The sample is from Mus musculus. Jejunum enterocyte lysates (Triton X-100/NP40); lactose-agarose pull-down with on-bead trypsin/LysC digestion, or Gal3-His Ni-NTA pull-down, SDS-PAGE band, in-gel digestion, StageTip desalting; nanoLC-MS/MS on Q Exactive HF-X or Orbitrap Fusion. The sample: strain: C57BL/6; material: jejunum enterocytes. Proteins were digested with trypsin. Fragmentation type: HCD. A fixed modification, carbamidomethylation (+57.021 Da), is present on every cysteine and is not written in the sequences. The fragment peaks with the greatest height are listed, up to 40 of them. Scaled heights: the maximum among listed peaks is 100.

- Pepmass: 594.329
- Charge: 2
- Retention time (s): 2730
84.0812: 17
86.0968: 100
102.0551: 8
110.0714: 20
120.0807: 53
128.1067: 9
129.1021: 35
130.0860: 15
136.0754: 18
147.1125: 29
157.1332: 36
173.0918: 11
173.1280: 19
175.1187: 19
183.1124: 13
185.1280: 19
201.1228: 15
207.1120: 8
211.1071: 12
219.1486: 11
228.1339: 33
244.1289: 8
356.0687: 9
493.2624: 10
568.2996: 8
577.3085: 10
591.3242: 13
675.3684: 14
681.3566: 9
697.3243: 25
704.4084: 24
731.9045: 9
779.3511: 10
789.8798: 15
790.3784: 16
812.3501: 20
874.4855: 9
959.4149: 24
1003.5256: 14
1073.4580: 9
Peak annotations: 147.1125: y1 +K; 874.4855: y7; 1003.5256: y8 +E; 185.1280: b2 +AL; 129.1021: y1-H2O; 130.0860: y1-NH3; 493.2624: y8-H2O++; 157.1332: a2; 84.0812: K-NH3 immonium; 86.0968: L/I immonium; 102.0551: E immonium
Leading candidate: ALEEEVEKLK
Probability: 0.90
Mods: none
Molecular formula: C52H90N12O19
Explained intensity: 39%
Bonds covered: 3 of 9
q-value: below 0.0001
Protein's organism: Mus musculus
Neutral mass: 1186.643 Da